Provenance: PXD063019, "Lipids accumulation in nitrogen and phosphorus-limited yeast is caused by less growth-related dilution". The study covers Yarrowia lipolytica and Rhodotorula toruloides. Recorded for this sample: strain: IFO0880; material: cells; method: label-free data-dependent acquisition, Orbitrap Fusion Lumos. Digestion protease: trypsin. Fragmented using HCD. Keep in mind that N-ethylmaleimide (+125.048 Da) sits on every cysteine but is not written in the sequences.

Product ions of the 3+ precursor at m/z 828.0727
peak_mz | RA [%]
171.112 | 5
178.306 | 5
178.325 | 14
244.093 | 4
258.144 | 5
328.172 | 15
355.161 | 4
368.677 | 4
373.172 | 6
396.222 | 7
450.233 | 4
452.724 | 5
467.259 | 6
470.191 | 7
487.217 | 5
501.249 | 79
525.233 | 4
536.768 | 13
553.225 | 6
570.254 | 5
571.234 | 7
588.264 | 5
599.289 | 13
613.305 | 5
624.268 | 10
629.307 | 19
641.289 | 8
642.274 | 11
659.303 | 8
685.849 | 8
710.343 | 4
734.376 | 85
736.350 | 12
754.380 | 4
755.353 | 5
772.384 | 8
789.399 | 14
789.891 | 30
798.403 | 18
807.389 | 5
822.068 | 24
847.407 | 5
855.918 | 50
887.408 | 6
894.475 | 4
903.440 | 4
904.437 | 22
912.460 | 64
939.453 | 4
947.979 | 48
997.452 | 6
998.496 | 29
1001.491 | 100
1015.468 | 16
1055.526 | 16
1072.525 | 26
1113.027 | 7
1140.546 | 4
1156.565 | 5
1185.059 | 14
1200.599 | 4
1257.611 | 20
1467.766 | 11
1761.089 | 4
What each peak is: 328.172 -> y2; 599.289 -> y5; 736.350 -> y6; 368.677 -> y6++; 807.389 -> y7; 904.437 -> y8; 452.724 -> y8++; 1001.491 -> y9; 501.249 -> y9++; 1072.525 -> y10; 536.768 -> y10++; 1200.599 -> y11; 1257.611 -> y12; 629.307 -> y12++; 685.849 -> y13++; 1467.766 -> y14; 734.376 -> y14++; 798.403 -> y15++; 855.918 -> y16++; 912.460 -> y17++; 947.979 -> y18++; 998.496 -> y19++; 1055.526 -> y20++; 1113.027 -> y21++; 1156.565 -> y22++; 1185.059 -> y23++; 171.112 -> b2; 258.144 -> b3; 373.172 -> b4; 487.217 -> b5; 588.264 -> b6; 659.303 -> b7; 772.384 -> b8; 887.408 -> b9; 1015.468 -> b10; 525.233 -> y4-NH3; 789.399 -> y15-H2O++; 789.891 -> y15-NH3++; 847.407 -> y16-NH3++; 903.440 -> y17-H2O++; 939.453 -> y18-NH3++; 355.161 -> b4-H2O; 470.191 -> b5-NH3; 570.254 -> b6-H2O; 571.234 -> b6-NH3; 641.289 -> b7-H2O; 642.274 -> b7-NH3; 754.380 -> b8-H2O; 755.353 -> b8-NH3; 997.452 -> b10-H2O; 822.068 -> p-H2O+++; 244.093 -> internal DQ; 396.222 -> internal QPLG; 467.259 -> internal PLGQA
Proposed peptide: LGSDNTALDQPLGQAPPAHGVDH[+15.9949]R
Reliability: 75%
Lower-ranked matches: -
Neutral mass: 2481.196 Da